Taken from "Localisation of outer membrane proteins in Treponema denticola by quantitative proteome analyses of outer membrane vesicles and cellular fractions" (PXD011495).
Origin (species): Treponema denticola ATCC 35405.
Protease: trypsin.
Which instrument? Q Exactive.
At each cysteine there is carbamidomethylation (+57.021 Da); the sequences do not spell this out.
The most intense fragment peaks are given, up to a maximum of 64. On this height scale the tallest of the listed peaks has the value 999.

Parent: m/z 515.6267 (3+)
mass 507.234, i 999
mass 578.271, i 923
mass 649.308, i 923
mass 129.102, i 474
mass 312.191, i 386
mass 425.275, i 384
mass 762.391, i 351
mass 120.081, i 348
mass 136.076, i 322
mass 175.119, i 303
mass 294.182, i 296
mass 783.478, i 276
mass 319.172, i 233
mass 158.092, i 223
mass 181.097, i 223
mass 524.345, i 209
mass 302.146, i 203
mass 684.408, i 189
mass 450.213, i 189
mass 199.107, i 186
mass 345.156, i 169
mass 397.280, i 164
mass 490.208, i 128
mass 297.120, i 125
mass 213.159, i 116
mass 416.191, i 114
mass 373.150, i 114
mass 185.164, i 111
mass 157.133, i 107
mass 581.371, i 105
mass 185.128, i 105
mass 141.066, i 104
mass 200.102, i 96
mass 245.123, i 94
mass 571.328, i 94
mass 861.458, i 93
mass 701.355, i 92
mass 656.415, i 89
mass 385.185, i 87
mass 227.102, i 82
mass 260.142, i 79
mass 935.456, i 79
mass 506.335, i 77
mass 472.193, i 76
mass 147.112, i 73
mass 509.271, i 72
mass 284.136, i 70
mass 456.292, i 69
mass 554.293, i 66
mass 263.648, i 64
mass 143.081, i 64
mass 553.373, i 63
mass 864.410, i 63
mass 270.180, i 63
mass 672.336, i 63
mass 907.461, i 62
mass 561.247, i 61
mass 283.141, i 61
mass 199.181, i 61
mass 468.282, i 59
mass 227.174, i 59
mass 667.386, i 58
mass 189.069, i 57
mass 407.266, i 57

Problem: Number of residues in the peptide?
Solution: 15 residues.

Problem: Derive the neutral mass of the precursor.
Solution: 1543.858 Da; that is (m/z − 1.00728) times 3.

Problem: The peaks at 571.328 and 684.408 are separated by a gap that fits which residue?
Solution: gap=113.080; residue=leucine or isoleucine (L/I); residue mass=113.084

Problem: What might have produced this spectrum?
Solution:
- MKPTLLVLAAGMGSR (confident)

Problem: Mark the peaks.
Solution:
175.119: y1
319.172: y3
450.213: y4
507.234: y5
578.271: y6
649.308: y7
762.391: y8
861.458: y9
260.142: b2
571.328: b5
684.408: b6
783.478: b7
158.092: y1-NH3
245.123: y2-NH3
302.146: y3-NH3
490.208: y5-NH3
561.247: y6-NH3
667.386: b6-NH3
656.415: a6
143.081: int. AA
157.133: int. LA-CO
181.097: int. PT-H2O
185.128: int. LA
185.164: int. LV-CO
189.069: int. GM
199.107: int. PT
199.181: int. LL-CO
200.102: int. AAG
213.159: int. LV
227.174: int. LL
294.182: int. PTL-H2O
312.191: int. PTL
397.280: int. LVLA
425.275: int. PTLL
524.345: int. PTLLV